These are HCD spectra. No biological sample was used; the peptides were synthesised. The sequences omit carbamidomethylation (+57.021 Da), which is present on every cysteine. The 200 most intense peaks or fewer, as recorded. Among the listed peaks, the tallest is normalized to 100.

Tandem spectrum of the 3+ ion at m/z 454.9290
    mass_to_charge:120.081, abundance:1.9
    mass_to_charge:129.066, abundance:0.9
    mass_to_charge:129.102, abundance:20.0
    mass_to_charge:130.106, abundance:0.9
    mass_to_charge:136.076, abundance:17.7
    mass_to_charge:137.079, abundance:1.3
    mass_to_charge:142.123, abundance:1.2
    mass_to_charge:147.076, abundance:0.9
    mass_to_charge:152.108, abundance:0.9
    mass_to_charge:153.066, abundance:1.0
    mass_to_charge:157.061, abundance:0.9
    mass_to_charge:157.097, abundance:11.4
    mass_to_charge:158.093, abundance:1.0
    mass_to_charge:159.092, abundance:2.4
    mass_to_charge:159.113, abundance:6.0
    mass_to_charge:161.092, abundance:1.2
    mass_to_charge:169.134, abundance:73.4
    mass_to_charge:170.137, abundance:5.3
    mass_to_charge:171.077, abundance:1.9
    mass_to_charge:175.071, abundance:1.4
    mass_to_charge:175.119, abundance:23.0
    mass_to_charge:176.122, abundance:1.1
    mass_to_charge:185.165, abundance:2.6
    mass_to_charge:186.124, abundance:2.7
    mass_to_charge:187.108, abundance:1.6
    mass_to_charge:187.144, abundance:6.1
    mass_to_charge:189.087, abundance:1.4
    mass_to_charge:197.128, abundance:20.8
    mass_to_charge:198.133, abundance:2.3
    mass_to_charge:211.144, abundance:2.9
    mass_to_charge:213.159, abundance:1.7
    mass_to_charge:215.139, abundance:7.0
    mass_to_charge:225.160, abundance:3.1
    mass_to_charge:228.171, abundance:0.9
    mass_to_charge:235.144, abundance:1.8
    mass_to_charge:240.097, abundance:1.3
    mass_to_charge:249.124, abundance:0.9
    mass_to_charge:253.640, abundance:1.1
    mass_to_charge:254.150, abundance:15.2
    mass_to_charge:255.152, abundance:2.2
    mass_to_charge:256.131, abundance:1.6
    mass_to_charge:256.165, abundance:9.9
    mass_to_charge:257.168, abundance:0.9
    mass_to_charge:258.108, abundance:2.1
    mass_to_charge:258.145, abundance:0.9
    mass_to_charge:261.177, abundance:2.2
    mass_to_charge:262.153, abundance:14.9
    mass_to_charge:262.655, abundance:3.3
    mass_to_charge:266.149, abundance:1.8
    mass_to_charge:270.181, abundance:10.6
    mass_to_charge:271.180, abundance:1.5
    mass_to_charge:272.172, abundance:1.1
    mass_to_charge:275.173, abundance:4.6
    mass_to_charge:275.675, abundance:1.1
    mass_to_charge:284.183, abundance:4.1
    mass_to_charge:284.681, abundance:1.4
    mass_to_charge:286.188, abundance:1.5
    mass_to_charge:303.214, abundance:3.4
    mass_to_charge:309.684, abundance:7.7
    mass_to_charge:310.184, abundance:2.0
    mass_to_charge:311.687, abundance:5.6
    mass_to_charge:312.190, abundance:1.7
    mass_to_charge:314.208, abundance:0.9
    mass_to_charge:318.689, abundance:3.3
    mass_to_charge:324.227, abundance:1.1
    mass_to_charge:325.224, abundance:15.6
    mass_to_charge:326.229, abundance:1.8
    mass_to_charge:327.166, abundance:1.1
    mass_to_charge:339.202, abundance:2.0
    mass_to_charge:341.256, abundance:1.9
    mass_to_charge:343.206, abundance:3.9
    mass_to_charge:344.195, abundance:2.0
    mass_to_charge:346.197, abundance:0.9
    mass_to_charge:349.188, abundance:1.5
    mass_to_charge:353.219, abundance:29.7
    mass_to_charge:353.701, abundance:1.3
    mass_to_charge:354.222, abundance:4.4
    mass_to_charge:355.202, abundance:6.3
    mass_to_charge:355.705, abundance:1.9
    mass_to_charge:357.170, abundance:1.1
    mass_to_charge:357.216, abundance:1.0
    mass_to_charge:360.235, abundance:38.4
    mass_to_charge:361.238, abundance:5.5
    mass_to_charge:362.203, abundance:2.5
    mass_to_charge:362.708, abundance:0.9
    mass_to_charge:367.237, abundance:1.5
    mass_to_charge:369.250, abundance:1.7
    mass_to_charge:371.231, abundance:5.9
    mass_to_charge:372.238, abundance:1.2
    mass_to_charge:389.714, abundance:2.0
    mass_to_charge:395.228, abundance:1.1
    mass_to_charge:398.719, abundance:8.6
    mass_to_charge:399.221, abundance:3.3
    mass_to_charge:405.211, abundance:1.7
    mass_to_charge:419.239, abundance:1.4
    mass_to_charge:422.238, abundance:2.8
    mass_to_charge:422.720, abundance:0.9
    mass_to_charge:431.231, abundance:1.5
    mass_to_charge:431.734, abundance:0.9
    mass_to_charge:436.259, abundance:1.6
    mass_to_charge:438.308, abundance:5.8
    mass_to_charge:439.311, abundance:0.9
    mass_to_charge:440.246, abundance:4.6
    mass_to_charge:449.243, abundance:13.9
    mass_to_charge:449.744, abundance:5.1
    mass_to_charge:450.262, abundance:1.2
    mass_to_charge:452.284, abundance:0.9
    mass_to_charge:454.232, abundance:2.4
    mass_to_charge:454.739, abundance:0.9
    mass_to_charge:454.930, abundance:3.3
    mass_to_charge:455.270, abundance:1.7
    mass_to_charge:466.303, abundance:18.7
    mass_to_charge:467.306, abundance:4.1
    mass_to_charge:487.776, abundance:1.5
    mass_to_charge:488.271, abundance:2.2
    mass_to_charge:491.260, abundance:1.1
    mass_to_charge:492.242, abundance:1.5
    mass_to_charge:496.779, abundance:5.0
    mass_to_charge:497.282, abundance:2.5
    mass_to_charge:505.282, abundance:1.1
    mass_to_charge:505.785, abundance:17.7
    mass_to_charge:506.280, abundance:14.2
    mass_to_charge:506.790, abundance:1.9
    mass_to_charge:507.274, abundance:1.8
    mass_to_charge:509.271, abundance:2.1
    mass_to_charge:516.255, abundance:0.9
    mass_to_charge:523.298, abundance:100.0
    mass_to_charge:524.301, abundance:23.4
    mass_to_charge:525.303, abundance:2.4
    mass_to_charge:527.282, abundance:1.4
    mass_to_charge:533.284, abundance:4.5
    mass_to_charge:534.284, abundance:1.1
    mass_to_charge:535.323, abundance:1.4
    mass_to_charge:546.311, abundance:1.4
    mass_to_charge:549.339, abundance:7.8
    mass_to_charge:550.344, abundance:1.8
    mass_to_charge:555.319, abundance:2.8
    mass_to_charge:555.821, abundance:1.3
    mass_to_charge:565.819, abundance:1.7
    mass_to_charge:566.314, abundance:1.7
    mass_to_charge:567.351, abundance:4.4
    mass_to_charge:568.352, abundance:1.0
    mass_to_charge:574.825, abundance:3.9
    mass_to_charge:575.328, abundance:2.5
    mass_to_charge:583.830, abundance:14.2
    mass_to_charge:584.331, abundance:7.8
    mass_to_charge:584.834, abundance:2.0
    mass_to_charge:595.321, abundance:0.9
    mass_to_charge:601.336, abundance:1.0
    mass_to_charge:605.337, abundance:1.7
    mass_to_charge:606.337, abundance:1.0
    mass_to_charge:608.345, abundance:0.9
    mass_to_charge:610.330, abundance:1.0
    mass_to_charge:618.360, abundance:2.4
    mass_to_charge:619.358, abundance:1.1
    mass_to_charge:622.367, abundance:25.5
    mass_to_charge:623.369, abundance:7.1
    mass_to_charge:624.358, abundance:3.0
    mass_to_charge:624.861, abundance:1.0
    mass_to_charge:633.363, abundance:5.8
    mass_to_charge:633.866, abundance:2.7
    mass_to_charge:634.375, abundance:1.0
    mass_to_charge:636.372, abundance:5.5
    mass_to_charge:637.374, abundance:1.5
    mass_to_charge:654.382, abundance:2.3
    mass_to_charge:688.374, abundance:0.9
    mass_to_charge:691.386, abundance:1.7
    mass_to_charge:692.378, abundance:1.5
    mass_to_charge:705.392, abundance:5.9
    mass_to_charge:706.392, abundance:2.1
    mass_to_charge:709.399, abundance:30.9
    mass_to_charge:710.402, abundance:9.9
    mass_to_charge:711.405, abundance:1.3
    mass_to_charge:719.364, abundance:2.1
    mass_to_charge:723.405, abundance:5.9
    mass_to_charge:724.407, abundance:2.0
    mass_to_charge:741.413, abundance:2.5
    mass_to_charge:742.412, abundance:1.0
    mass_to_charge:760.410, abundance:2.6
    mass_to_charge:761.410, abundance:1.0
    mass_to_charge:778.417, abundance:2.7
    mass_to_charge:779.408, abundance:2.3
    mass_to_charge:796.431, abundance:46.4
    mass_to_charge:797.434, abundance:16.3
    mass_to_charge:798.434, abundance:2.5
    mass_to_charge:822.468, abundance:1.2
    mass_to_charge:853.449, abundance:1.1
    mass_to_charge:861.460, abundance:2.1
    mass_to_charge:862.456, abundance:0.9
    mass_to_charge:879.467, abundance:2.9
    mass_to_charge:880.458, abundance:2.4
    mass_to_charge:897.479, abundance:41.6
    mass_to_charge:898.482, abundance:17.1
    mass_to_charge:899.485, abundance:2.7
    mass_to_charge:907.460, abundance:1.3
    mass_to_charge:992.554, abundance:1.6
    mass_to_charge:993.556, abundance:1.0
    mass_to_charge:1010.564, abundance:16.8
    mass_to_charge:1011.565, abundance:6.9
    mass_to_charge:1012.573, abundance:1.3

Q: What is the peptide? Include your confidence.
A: PVGVLTSSVYGKR
Estimated confidence: firm, 99%
Competing matches: none in contention

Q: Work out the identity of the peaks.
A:
* 175.119 = y1
* 303.214 = y2
* 360.235 = y3
* 523.298 = y4
* 262.153 = y4++
* 622.367 = y5
* 311.687 = y5++
* 709.399 = y6
* 355.202 = y6++
* 796.431 = y7
* 398.719 = y7++
* 897.479 = y8
* 449.243 = y8++
* 1010.564 = y9
* 505.785 = y9++
* 555.319 = y10++
* 583.830 = y11++
* 633.363 = y12++
* 197.128 = b2
* 254.150 = b3
* 353.219 = b4
* 466.303 = b5
* 567.351 = b6
* 654.382 = b7
* 741.413 = b8
* 158.093 = y1-NH3
* 286.188 = y2-NH3
* 343.206 = y3-NH3
* 253.640 = y4-NH3++
* 605.337 = y5-NH3
* 691.386 = y6-H2O
* 692.378 = y6-NH3
* 346.197 = y6-H2O++
* 778.417 = y7-H2O
* 779.408 = y7-NH3
* 389.714 = y7-H2O++
* 879.467 = y8-H2O
* 880.458 = y8-NH3
* 992.554 = y9-H2O
* 496.779 = y9-H2O++
* 546.311 = y10-H2O++
* 574.825 = y11-H2O++
* 624.358 = y12-H2O++
* 549.339 = b6-H2O
* 636.372 = b7-H2O
* 723.405 = b8-H2O
* 822.468 = b9-H2O
* 169.134 = a2
* 325.224 = a4
* 438.308 = a5
* 454.930 = precursor+++
* 129.102 = internal VG-CO
* 147.076 = internal SS-CO
* 157.061 = internal SS-H2O
* 157.097 = internal VG
* 159.113 = internal SV-CO
* 161.092 = internal TS-CO
* 171.077 = internal TS-H2O
* 175.071 = internal SS
* 185.165 = internal VL-CO
* 186.124 = internal GK
* 187.108 = internal SV
* 187.144 = internal LT-CO
* 189.087 = internal TS
* 213.159 = internal VL
* 215.139 = internal LT
* 256.165 = internal VGV
* 270.181 = internal GVL
* 314.208 = internal VLT
* 349.188 = internal YGK
* 369.250 = internal VGVL
* 371.231 = internal GVLT
* 136.076 = imm Y
* 130.106 = internal VG-CO iso1
* 137.079 = imm Y iso1
* 170.137 = a2 iso1
* 176.122 = y1 iso1
* 198.133 = b2 iso1
* 255.152 = b3 iso1
* 257.168 = internal VGV iso1
* 262.655 = y4++ iso1
* 312.190 = y5++ iso1
* 326.229 = a4 iso1
* 354.222 = b4 iso1
* 355.705 = y6++ iso1
* 361.238 = y3 iso1
* 372.238 = internal GVLT iso1
* 399.221 = y7++ iso1
* 439.311 = a5 iso1
* 449.744 = y8++ iso1
* 467.306 = b5 iso1
* 497.282 = y9-H2O++ iso1
* 524.301 = y4 iso1
* 525.303 = y4 iso2
* 550.344 = b6-H2O iso1
* 555.821 = y10++ iso1
* 568.352 = b6 iso1
* 575.328 = y11-H2O++ iso1
* 584.331 = y11++ iso1
* 584.834 = y11++ iso2
* 606.337 = y5-NH3 iso1
* 623.369 = y5 iso1
* 624.861 = y12-H2O++ iso1
* 633.866 = y12++ iso1
* 637.374 = b7-H2O iso1
* 710.402 = y6 iso1
* 711.405 = y6 iso2
* 724.407 = b8-H2O iso1
* 742.412 = b8 iso1
* 797.434 = y7 iso1
* 798.434 = y7 iso2
* 898.482 = y8 iso1
* 899.485 = y8 iso2
* 993.556 = y9-H2O iso1
* 1011.565 = y9 iso1
* 1012.573 = y9 iso2